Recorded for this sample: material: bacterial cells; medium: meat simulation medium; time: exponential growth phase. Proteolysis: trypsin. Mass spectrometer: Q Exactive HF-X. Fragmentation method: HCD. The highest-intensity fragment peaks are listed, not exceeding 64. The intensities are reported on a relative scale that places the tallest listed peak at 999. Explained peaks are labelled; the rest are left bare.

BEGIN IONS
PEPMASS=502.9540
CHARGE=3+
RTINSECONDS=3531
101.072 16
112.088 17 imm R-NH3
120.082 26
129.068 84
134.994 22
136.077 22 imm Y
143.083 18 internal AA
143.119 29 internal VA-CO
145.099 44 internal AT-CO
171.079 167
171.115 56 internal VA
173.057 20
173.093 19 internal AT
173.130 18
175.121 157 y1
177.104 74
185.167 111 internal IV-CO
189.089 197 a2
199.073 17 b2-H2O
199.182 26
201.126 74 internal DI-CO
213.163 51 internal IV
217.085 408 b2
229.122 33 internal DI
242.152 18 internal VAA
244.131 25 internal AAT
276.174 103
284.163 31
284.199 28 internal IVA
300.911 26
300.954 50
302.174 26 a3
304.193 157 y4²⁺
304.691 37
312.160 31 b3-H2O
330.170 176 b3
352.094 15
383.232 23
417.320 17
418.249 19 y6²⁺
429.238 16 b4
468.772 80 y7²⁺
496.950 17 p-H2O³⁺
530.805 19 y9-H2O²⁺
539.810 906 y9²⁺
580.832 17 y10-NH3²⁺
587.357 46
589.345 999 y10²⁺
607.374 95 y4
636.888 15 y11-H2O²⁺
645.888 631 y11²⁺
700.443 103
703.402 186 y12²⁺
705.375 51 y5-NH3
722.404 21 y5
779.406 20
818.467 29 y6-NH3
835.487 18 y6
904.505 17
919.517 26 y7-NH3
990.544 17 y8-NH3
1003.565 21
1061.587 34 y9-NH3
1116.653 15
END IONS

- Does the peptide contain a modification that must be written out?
  The answer is no.

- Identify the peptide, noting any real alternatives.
  TDIVAATLDYLRR
Assignment confidence: 0.99

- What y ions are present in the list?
  y1, y4, y5, y6, y7, y9, y10, y11 and y12.

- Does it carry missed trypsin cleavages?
  The enzyme failed to cut after R12, giving a count of 1.

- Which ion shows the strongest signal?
  The ion y10²⁺ accounts for m/z 589.345: the last 10 residues (VAATLDYLRR), charge 2+.

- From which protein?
  Aspartate--tRNA ligase (aspS, A0AB35G123, Leuconostoc gelidum), residues 397 to 409; it is shared, with other genes numbering 1.